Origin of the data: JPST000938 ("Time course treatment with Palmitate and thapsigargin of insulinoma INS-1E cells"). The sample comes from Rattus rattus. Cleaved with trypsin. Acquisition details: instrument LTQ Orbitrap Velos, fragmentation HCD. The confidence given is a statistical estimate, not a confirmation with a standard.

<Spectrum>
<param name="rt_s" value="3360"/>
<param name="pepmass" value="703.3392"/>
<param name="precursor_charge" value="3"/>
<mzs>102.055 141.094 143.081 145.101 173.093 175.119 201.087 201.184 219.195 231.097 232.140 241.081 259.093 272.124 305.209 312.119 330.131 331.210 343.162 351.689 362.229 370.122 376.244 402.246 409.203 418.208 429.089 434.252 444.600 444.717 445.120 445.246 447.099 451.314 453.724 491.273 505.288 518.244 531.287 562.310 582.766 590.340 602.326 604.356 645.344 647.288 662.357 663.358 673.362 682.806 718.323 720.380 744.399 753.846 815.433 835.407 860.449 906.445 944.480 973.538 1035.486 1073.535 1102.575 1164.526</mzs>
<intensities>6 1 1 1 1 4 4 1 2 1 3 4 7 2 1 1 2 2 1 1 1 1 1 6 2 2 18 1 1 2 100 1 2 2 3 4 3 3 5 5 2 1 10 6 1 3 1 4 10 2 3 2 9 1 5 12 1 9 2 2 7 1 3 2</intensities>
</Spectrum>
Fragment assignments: 175.119 y1+; 232.140 y2+; 331.210 y3+; 402.246 y4+; 531.287 y5+; 602.326 y6+; 673.362 y7+; 744.399 y8+; 815.433 y9+; 944.480 y10+; 1073.535 y11+; 362.229 b1+; 491.273 b2+; 562.310 b3+; 663.358 b4+; 720.380 b5+; 835.407 b6+; 906.445 b7+; 1035.486 b8+; 1164.526 b9+; 645.344 b4-H2O+; 272.124 int EAA; 312.119 int AEE-H2O; 330.131 int AEE; 343.162 int EAAA; 102.055 imm E; 305.209 whole tag
Candidate: (+304.21)-GEATGDAEEEAAAAEAVGR
Chance of being right: 0.99
PTMs: an iTRAQ 8-plex tag on the N-terminus | Chemical formula: C78[13C]7H138N25[15N]O36 | Calculated monoisotopic mass: 2106.9972 Da | Error: -0.7 ppm | Cleavages seen: 18 of 18 | Order taken from the database: none